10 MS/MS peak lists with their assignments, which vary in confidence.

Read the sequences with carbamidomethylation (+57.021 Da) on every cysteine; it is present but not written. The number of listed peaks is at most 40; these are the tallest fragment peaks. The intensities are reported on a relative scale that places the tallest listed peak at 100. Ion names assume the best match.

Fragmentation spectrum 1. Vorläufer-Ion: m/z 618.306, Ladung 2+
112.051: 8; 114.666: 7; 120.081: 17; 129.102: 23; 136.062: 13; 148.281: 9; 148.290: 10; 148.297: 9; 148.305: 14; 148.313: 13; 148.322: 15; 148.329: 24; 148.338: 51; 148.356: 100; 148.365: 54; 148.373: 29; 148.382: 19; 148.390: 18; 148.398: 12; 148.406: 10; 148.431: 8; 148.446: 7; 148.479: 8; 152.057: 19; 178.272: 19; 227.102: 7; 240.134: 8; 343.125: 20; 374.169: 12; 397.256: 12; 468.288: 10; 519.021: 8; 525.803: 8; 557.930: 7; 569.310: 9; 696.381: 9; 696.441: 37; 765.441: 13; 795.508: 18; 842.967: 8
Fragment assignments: no ion series assigned
First choice: no confident match

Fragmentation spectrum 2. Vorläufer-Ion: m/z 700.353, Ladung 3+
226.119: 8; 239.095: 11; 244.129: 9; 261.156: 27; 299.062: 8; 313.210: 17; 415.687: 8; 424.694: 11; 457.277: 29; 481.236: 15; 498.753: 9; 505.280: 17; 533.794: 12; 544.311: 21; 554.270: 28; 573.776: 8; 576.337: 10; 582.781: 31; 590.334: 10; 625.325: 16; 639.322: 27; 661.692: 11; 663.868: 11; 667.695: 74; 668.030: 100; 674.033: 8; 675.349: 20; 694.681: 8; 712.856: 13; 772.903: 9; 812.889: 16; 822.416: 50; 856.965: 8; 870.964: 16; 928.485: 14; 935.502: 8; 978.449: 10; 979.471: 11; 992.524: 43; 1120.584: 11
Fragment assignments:
p-H3PO4+++ 13C 668.030
p-H3PO4+++ 667.695
y7+ 822.416
y9+ 992.524
b10++ 582.781
y4+ 457.277
b9++ 554.270
b11++ 639.322
y2+ 261.156
y5+ 544.311
y6+ 675.349
b9-H3PO4++ 505.280
b2+ 313.210
b16-H3PO4++ 870.964
b14-H2O++ 812.889
b8-H2O++ 481.236
b12++ 712.856
b10-H3PO4++ 533.794
b12-H3PO4++ 663.868
b7-H2O++ 424.694
b8+ 979.471
y10+ 1120.584
b11-H3PO4++ 590.334
b14-H3PO4++ 772.903
y2-NH3+ 244.129
b10-H2O++ 573.776
p-NH3+++ 694.681
y8+ 935.502
First choice: RRPSTTS(ph)LQGIFMSPVNK
Certainty: 40%
Alternative assignments: RRPS(ph)TTSLQGIFMSPVNK (30%); RRPSTT(ph)SLQGIFMSPVNK (20%); RRPST(ph)TSLQGIFMSPVNK (15%)

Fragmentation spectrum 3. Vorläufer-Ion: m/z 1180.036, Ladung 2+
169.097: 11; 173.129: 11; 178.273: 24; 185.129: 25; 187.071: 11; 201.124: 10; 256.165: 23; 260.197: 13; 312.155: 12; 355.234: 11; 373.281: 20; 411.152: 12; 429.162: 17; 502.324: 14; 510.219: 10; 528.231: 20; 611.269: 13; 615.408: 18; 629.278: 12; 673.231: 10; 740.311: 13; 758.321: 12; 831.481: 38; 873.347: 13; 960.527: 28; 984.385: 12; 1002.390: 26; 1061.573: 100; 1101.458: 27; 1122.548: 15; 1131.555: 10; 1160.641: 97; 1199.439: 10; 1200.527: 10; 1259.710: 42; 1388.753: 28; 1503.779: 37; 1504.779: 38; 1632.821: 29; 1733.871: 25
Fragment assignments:
y9+ 1061.573
y10+ 1160.641
y11+ 1259.710
y13+ 13C 1504.779
y7+ 831.481
y13+ 1503.779
y14+ 1632.821
y8+ 960.527
y12+ 1388.753
b10-H3PO4+ 1101.458
b9-H3PO4+ 1002.390
y15+ 1733.871
y3+ 373.281
b5-H3PO4+ 528.231
y5+ 615.408
y4+ 502.324
y2+ 260.197
b8-H3PO4+ 873.347
b3-H2O+ 312.155
b6-H3PO4+ 629.278
b7-H3PO4+ 758.321
a2+ 173.129
b11-H3PO4+ 1200.527
b2+ 201.124
b10+ 1199.439
First choice: VTES(ph)ETEDEVVTESELELIK
Certainty: 90%
Alternative assignments: VT(ph)ESETEDEVVTESELELIK (5%)
Bond coverage: 14 of 19

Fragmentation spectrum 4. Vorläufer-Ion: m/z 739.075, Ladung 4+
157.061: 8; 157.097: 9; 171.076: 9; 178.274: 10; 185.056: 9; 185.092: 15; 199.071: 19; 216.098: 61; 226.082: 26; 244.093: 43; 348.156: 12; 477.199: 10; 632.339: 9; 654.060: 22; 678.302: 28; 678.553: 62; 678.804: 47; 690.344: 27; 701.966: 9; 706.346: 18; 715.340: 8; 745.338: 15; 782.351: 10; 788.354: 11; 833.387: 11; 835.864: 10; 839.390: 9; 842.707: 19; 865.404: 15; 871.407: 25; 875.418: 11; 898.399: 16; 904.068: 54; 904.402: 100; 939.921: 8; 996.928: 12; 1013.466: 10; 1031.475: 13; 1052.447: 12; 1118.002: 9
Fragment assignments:
y15++ 904.402
y23++++ 13C 678.553
a2+ 216.098
y23+++ 904.068
y23++++ 13C2 678.804
b2+ 244.093
y23++++ 678.302
b2-H2O+ 226.082
y21+++ 842.707
y19+++ 745.338
internal-PS 185.092
y9-H3PO4+ 1031.475
internal-PSY 348.156
y18-NH3++ 1052.447
y17++ 996.928
y20+++ 788.354
y7+ 875.418
internal-EPSY 477.199
y14++ 835.864
y5+ 632.339
internal-PS-CO 157.097
y16++ 939.921
First choice: NEPSYELQNAHSGLFHSS(ph)NEELTNR
Certainty: 50%
Alternative assignments: NEPSYELQNAHSGLFHS(ph)SNEELTNR (45%)

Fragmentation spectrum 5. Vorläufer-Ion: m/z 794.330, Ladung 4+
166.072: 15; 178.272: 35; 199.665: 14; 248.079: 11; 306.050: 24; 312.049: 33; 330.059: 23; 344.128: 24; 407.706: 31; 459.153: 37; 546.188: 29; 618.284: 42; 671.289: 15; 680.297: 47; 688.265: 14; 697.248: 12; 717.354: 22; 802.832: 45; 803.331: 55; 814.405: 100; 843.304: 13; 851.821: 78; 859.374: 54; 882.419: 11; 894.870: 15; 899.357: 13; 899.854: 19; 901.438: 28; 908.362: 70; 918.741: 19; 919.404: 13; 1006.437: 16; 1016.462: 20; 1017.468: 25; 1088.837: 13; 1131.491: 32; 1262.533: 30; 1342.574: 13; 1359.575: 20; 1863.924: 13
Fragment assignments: no ion series assigned
First choice: unidentified

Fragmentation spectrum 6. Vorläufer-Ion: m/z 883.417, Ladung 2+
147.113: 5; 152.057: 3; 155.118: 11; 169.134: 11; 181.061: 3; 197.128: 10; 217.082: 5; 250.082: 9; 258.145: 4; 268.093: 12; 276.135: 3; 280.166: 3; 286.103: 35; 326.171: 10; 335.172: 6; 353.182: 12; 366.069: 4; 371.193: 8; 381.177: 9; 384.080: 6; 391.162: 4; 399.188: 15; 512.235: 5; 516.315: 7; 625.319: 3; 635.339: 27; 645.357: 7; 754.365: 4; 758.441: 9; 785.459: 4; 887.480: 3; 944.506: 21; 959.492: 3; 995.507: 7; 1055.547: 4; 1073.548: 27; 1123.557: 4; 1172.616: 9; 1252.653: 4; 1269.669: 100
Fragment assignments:
y11+ 1269.669
b3-H3PO4+ 286.103
y11++ 635.339
y9+ 1073.548
y8+ 944.506
b4-H3PO4+ 399.188
internal-LEQ-H2O 353.182
internal-PV-CO 169.134
internal-PV 197.128
internal-PVE 326.171
y6+ 758.441
y10+ 1172.616
internal-LEQ 371.193
y5+ 645.357
y4+ 516.315
b3+ 384.080
b2+ 217.082
internal-PVEGE 512.235
y1+ 147.113
b3-H2O+ 366.069
y11-NH3+ 1252.653
y9-H2O+ 1055.547
y2-NH3+ 258.145
y7+ 887.480
internal-PVEGEL 625.319
First choice: ESS(ph)IPVEGELEQLQK
Certainty: 85%
Alternative assignments: ES(ph)SIPVEGELEQLQK (15%)
Bond coverage: 11 of 14

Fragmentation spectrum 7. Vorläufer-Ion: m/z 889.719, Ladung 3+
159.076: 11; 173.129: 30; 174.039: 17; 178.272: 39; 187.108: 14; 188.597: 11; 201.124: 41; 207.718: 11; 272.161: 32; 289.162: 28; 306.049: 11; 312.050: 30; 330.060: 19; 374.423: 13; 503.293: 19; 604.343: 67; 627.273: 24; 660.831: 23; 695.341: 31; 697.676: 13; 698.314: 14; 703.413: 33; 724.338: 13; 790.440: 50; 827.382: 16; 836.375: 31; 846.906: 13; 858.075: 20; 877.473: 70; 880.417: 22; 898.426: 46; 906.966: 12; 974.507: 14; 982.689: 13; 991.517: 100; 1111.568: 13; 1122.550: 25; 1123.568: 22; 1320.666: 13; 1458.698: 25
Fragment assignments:
y9+ 991.517
y8+ 877.473
y5+ 604.343
y7+ 790.440
b10-H3PO4+ 898.426
b2+ 201.124
y6+ 703.413
b3+ 272.161
y15++ 836.375
y13-H3PO4++ 695.341
a2+ 173.129
y2+ 289.162
y10+ 1122.550
y12++ 660.831
y10+ 13C 1123.568
y4+ 503.293
b9-H3PO4+ 827.382
internal-SV 187.108
y12+ 1320.666
First choice: TVAADQS(ph)ATAPSS(ph)PTMNSSVTTINR
Certainty: 70%
Alternative assignments: TVAADQSAT(ph)APSS(ph)PTMNSSVTTINR (20%)

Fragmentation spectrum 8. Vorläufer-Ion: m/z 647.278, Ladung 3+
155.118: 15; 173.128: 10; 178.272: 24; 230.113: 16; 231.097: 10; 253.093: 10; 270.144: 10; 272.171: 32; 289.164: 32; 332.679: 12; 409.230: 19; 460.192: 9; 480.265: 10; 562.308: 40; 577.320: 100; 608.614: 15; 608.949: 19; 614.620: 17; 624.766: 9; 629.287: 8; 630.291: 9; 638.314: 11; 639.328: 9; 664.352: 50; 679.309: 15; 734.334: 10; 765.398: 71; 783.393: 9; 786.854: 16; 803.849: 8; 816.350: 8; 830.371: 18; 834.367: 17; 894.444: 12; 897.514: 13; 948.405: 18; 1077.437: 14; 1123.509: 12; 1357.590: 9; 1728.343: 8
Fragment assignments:
y5+ 577.320
y7+ 765.398
y6+ 664.352
y2+ 272.171
y5++ 289.164
y3+ 409.230
y15++ 830.371
b9-H3PO4+ 948.405
b8-H3PO4+ 834.367
p-H3PO4+++ 614.620
y14++ 786.854
y12++ 679.309
b10-H3PO4+ 1077.437
y10+ 1123.509
y8+ 894.444
y6++ 332.679
y4+ 480.265
a2+ 253.093
b3-H3PO4+ 270.144
internal-ET 231.097
y13-H2O++ 734.334
First choice: S(ph)LSSQSFDNETSPAHPR
Certainty: 95%
Bond coverage: 11 of 16

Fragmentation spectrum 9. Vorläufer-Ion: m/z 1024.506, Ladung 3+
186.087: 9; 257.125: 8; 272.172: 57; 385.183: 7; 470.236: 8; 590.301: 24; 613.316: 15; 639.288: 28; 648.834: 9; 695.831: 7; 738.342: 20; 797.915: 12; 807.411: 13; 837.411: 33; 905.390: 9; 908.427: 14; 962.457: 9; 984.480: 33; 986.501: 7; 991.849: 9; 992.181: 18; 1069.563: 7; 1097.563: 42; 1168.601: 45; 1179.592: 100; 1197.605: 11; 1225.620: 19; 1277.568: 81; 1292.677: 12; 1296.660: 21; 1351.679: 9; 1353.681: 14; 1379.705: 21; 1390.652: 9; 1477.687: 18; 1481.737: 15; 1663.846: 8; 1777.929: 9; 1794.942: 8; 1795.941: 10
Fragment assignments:
y10-H3PO4+ 1179.592
y10+ 1277.568
y2+ 272.172
b11+ 1168.601
b10+ 1097.563
b8+ 837.411
b9+ 984.480
y10++ 639.288
y10-H3PO4++ 590.301
b13+ 1296.660
y12-H3PO4+ 1379.705
b7+ 738.342
b12+ 1225.620
p-H3PO4+++ 13C 992.181
y12+ 1477.687
b15+ 1481.737
b12++ 613.316
b14+ 1353.681
y7-H3PO4+ 807.411
y11-H3PO4+ 1292.677
b16++ 797.915
b18+ 13C 1795.941
internal-GQ 186.087
y7+ 905.390
b26-H3PO4++ 1351.679
b13++ 648.834
p-H3PO4+++ 991.849
b18-NH3+ 1777.929
y11+ 1390.652
b18+ 1794.942
internal-AGQ 257.125
y4-H3PO4+ 470.236
b17-H2O+ 1663.846
a10+ 1069.563
y11++ 695.831
First choice: AALETHDVFLAGAGQLSLPFQSHIES(ph)PR
Certainty: 99%
Bond coverage: 14 of 27

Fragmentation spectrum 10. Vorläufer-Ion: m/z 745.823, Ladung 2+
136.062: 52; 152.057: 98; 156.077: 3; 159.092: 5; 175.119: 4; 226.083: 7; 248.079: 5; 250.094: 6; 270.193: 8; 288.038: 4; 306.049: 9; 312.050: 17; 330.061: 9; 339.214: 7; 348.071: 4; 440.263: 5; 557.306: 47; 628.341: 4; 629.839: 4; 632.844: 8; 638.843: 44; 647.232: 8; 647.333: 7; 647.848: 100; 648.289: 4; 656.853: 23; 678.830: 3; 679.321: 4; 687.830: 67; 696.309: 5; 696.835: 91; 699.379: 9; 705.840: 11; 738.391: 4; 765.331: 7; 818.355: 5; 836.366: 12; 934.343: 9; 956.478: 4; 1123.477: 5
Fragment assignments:
p-H3PO4++ 696.835
y5+ 557.306
b8-H3PO4+ 836.366
b8+ 934.343
y7+ 699.379
b2+ 270.193
b3-H3PO4+ 339.214
b7-H3PO4+ 765.331
y11-H3PO4+ 1123.477
b4-H3PO4+ 440.263
y10-H3PO4+ 956.478
y6+ 628.341
y1+ 175.119
First choice: RLS(ph)TSS(ph)AAPPTSR
Certainty: 60%
Alternative assignments: RLS(ph)TS(ph)SAAPPTSR (30%)

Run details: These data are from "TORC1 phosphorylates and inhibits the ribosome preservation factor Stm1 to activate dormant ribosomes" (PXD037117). Species listed for the study: Saccharomyces cerevisiae and Homo sapiens. Spectrometer: Orbitrap Fusion Lumos.